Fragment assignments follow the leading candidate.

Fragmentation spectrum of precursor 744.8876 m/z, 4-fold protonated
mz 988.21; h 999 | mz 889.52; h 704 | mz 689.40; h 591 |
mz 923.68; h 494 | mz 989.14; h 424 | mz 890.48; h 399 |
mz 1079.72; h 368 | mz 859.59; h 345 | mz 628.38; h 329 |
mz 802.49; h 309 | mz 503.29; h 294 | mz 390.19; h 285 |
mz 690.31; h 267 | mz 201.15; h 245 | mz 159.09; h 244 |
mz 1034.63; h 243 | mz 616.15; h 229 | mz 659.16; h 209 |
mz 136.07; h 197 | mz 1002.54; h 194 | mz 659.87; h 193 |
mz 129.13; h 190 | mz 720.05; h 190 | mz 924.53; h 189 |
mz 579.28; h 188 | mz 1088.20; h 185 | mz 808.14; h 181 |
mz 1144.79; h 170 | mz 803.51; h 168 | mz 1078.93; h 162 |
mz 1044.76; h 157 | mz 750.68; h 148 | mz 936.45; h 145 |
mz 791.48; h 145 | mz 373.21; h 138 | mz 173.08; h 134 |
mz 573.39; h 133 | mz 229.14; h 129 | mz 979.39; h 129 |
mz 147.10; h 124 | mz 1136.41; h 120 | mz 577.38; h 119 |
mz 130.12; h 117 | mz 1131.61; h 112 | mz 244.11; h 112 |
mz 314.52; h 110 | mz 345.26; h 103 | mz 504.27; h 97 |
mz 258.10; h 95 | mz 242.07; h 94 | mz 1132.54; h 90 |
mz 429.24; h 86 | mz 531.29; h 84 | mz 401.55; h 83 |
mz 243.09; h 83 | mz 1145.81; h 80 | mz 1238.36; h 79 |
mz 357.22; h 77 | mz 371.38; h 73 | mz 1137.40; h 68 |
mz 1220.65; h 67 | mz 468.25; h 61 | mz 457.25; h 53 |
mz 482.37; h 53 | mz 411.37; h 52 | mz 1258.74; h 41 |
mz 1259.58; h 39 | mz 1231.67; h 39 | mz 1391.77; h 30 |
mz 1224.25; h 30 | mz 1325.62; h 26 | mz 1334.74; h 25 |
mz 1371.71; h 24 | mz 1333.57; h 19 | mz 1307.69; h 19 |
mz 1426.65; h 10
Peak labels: 129.13 = y(1)-H2O | 147.10 = y(1) | 159.09 = imm(W) | 242.07 = b(2) | 258.10 = y(2)-H2O | 314.52 = b(5) 2+ | 345.26 = y(5) 2+ | 357.22 = b(3) | 373.21 = y(3)-NH3 | 390.19 = y(3) | 503.29 = y(4) | 504.27 = y(4) 13C | 573.39 = b(14) 3+ | 616.15 = b(15) 3+ | 689.40 = y(5) | 690.31 = y(5) 13C | 750.68 = b(12) 2+ | 802.49 = y(6) | 808.14 = b(13) 2+ | 859.59 = b(14) 2+ | 889.52 = y(7) | 890.48 = y(7) 13C | 923.68 = b(15) 2+ | 988.21 = b(16) 2+ | 1002.54 = y(8) | 1044.76 = b(17) 2+ | 1088.20 = b(18) 2+ | 1131.61 = y(9) | 1132.54 = y(9) 13C | 1144.79 = b(19) 2+ | 1258.74 = b(10) | 1371.71 = b(11)
Likeliest peptide: LKDNRDLQKFLQDCQELSLWINEK
Assignment confidence: 99%
Bond coverage: 16 of 23
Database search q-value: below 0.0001
Source protein: Spectrin beta chain, non-erythrocytic 1 (Sptbn1, Q62261)
Position in protein: 1271-1294
Precursor neutral mass: 2975.521 Da
Residues whose order the peaks leave open: L1-K2, N4-R5, D6-F10, N22-E23

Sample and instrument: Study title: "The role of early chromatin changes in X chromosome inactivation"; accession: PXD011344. Sample source (organism): Mus musculus. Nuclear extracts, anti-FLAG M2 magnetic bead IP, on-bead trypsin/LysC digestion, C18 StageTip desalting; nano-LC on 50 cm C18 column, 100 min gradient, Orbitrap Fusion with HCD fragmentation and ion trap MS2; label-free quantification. Conditions of this sample: strain: TX1072 female embryonic stem cell line or derived clone; material: embryonic stem cell nuclear extract; extract: anti-FLAG immunoprecipitation, on-bead digest. The protease here was trypsin. For these measurements the instrument was Orbitrap Fusion and fragmentation was done by HCD. MS2 resolution: low (0.5 m/z tolerance).